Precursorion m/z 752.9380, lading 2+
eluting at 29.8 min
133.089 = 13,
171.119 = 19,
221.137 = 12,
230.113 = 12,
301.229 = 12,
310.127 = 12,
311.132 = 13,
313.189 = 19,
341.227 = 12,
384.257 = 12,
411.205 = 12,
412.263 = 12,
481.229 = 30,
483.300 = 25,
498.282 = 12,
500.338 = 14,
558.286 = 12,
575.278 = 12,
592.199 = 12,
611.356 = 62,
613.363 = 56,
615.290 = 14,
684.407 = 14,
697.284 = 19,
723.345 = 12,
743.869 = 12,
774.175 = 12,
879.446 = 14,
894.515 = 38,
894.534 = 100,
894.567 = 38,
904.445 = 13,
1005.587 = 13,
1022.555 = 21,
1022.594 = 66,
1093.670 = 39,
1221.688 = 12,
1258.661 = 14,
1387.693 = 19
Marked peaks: 894.53 [y8]; 1022.59 [y9]; 611.36 [b6]; 613.36 [y5]; 483.30 [b5]; 313.19 [int(ALQ)]; 684.41 [y6]; 1005.59 [y9-17]; 384.26 [a4]; 412.26 [b4]; 1221.69 [y11]
Candidate sequences:
1. VALQAQPIAPELVR (fairly confident)
Molecular formula: C68H117N19O19; Mass error: -10.5 ppm; Matched intensity: 45%; Precursor neutral mass: 1503.861 Da; Stretches of unproven order: V1-L3, P7-I8, P10-R14

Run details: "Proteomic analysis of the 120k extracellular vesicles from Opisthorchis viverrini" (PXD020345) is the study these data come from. The sample was sourced from Opisthorchis viverrini. Peptides were generated by digestion with trypsin. Acquisition was done on TripleTOF 6600.